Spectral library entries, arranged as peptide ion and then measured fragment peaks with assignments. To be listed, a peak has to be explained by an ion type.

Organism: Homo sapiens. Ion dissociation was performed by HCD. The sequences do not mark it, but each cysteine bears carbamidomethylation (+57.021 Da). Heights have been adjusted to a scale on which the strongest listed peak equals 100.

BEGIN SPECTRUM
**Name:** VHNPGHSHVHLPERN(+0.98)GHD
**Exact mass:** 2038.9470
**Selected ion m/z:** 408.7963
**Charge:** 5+
> 110.072/100 (imm. H)
> 134.045/8 (y1)
> 195.088/8 (int. GH)
> 207.087/4 (int. HS-H2O)
> 209.139/8 (a2)
> 212.103/5 (int. NP)
> 223.155/6 (int. HL-CO)
> 225.098/8 (int. HS)
> 237.134/28 (b2)
> 251.150/8 (int. HL)
> 252.109/13 (int. HN)
> 328.125/11 (y3)
> 351.177/16 (b3)
> 359.168/10 (y9+++)
> 368.181/5 (b10+++)
> 388.982/15 (y17^5)
> 392.191/6 (y10+++)
> 404.172/4 (y7-H2O++)
> 413.177/44 (y7++)
> 433.704/11 (b8++)
> 469.720/12 (y8++)
> 483.238/4 (b9++)
> 498.230/7 (int. PERN(+0.98))
> 505.251/5 (b5)
> 512.573/9 (y13+++)
> 538.249/5 (y9++)
> 551.768/9 (b10++)
> 563.933/5 (y15+++)
> 564.268/6 (y15+++ M+1)
> 825.348/23 (y7)
END SPECTRUM
Reliability: 99%

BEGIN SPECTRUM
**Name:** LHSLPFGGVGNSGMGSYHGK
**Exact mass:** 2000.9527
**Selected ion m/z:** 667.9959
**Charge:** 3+
> 110.072/37 (imm. H)
> 120.081/13 (imm. F)
> 129.103/34 (y1-H2O)
> 136.077/20 (imm. Y)
> 157.098/23 (int. GV)
> 204.136/30 (y2)
> 217.135/21 (b4-H2O++)
> 223.157/24 (a2)
> 245.130/13 (int. PF)
> 251.152/100 (b2)
> 320.174/30 (b3-H2O)
> 338.185/43 (b3)
> 341.193/41 (y3)
> 405.222/17 (b8++)
> 433.259/22 (b4-H2O)
> 451.270/28 (b4)
> 458.244/13 (int. PFGGV)
> 462.210/15 (y9++)
> 591.295/13 (y5)
> 630.307/15 (y6-H2O)
> 648.315/79 (y6)
> 776.359/58 (y16++)
> 779.352/31 (y7)
> 791.434/23 (b8-H2O)
> 809.439/90 (b8)
> 836.378/77 (y8)
> 908.503/17 (b9)
> 923.409/42 (y9)
> 965.528/17 (b10)
> 1037.452/13 (y10)
> 1038.457/14 (y10 M+1)
> 1077.460/31 (y11-NH3)
> 1094.480/58 (y11)
> 1290.576/16 (y14-NH3)
> 1307.597/13 (y14)
END SPECTRUM
Reliability: 99%

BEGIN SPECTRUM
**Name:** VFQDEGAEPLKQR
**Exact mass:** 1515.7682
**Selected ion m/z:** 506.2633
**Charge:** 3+
> 120.081/100 (imm. F)
> 129.066/36 (int. GA)
> 175.119/15 (y1)
> 187.071/9 (int. EG)
> 219.149/55 (a2)
> 247.144/12 (b2)
> 276.134/10 (int. FQ)
> 302.098/5 (int. DEG)
> 303.177/8 (y2)
> 321.208/20 (y5++)
> 373.134/6 (int. QDE)
> 376.722/5 (y6-H2O++)
> 431.272/10 (y3)
> 449.758/14 (y8++)
> 514.279/14 (y9++)
> 571.793/16 (y10++)
> 626.816/16 (y11-H2O++)
> 627.311/32 (y11-NH3++)
> 635.825/9 (y11++)
> 641.408/53 (y5)
> 709.358/7 (y12++)
> 770.445/13 (y6)
> 841.487/5 (y7)
> 898.508/15 (y8)
> 1027.555/7 (y9)
> 1142.579/8 (y10)
END SPECTRUM
Reliability: 99%